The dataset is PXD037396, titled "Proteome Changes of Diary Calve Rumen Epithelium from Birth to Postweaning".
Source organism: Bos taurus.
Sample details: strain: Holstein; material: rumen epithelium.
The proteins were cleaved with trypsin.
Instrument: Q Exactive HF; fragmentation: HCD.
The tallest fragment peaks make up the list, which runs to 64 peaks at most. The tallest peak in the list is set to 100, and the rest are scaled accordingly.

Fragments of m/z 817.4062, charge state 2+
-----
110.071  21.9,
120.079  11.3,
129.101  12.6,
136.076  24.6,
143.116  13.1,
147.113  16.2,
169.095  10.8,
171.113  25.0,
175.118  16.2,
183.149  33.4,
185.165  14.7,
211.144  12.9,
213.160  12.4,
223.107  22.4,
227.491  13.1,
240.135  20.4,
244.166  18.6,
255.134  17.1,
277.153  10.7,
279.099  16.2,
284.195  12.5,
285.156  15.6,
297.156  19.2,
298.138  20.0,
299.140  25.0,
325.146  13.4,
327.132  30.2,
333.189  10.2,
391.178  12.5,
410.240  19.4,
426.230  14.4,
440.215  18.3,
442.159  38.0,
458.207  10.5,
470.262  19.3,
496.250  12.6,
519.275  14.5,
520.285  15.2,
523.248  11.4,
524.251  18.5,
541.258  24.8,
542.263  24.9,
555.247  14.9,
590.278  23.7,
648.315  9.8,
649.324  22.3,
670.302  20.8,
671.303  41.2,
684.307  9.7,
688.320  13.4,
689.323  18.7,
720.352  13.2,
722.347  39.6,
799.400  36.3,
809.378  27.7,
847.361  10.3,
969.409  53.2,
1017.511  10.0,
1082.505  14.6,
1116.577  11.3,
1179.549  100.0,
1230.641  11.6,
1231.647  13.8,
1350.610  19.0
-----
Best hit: GLLGNPIC(+57.02)SPEYWK 99%
Elemental formula: C75H112N18O21S; Monoisotopic mass: 1632.7970 Da; Precursor mass error: +0.5 ppm; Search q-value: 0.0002; Protein match: Prostaglandin G/H synthase 1 (PTGS1, O62664); Residues: 533-546
Marked peaks: y1-H2O (129.101), Imm-Y (136.076), a2 (143.116), y1 (147.113), b2 (171.113), b3 (284.195), int. LGN (285.156), y2 (333.189), int. PIC(+57.02)S (458.207), y3 (496.250), y9++ (590.278), y5 (722.347), y6 (809.378), y7 (969.409), y8 (1082.505), y9 (1179.549), y11 (1350.610)